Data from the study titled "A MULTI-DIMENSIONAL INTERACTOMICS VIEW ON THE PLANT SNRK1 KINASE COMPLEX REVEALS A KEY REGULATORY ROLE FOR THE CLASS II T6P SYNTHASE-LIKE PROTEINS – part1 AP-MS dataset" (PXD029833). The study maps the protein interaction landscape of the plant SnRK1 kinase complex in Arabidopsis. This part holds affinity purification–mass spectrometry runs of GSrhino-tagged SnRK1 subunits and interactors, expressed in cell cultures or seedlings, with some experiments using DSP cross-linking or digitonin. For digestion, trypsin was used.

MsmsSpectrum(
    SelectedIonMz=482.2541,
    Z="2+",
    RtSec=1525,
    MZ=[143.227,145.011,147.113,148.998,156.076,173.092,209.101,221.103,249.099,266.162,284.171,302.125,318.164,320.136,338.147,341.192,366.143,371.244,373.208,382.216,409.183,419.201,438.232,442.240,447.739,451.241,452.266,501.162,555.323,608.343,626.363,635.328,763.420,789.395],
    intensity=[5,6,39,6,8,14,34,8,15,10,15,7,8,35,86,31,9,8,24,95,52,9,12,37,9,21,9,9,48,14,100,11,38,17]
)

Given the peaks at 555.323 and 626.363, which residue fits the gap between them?
The step is 71.040; alanine (A) has residue mass 71.037 and matches it.

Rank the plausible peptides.
AEHALTGHK (confidence 99%)

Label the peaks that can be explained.
y1 (147.113), a2 (173.092), internal-HA (209.101), y2-H2O (266.162), y2 (284.171), b3-H2O (320.136), b3 (338.147), y3 (341.192), y7-H2O++ (373.208), y7++ (382.216), b4 (409.183), y4 (442.240), y5 (555.323), y6-H2O (608.343), y6 (626.363), y7 (763.420)